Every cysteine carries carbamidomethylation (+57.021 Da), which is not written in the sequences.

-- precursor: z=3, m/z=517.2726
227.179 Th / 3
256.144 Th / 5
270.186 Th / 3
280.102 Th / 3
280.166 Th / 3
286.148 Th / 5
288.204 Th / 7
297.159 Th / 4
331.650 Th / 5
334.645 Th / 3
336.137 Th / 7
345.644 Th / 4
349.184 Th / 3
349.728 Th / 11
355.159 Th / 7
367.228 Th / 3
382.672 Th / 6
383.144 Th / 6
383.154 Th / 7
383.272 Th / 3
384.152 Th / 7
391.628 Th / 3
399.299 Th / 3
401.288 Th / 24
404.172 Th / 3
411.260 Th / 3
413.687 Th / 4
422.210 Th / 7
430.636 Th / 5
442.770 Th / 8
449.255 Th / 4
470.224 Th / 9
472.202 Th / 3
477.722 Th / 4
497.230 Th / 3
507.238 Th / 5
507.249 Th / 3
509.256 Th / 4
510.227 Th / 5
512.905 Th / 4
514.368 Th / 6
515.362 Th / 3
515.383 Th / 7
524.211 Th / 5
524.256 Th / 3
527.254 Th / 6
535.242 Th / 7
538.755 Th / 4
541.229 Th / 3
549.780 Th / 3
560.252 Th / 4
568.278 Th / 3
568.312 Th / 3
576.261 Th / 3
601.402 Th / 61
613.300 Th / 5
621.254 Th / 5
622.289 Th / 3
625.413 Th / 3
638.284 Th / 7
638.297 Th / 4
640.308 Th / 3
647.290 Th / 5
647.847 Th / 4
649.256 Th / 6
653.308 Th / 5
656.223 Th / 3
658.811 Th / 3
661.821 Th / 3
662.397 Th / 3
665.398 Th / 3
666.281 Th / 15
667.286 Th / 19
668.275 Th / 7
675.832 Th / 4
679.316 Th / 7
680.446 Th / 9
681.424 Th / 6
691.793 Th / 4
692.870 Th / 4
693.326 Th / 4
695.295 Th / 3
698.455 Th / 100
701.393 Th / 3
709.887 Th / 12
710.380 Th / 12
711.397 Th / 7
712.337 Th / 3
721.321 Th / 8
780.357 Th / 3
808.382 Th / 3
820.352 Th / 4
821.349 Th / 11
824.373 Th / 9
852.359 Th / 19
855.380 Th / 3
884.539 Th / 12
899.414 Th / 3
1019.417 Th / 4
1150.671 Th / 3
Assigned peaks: y_2 288.204; y_6(2+) 349.728; b_4 383.154; y_3 401.288; int. PSLI 411.260; y_7(2+) 442.770; y_4 514.368; y_5 601.402; a_6 638.284; b_6 666.281; y_6-H2O 680.446; y_6-NH3 681.424; y_6 698.455; y_12(2+) 709.887; b_7 852.359; y_7 884.539
Assignment: MGGHPWWPSLIIR (99%)
Mods: none | Theoretical neutral mass: 1548.8024 Da | Mass error: -4.1 ppm | Explained intensity: 44% | Cleavages seen: 8 of 12 | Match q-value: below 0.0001 | Neutral mass: 1548.796 Da | Order taken from the database: G2-H4, P5-W6, I12-R13

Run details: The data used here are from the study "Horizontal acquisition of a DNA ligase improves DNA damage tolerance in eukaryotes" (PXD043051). Origin (species): Adineta vaga. Conditions of this sample: material: whole animal soluble protein extract. Digestion was done with trypsin. The mass spectrometer was timsTOF Pro.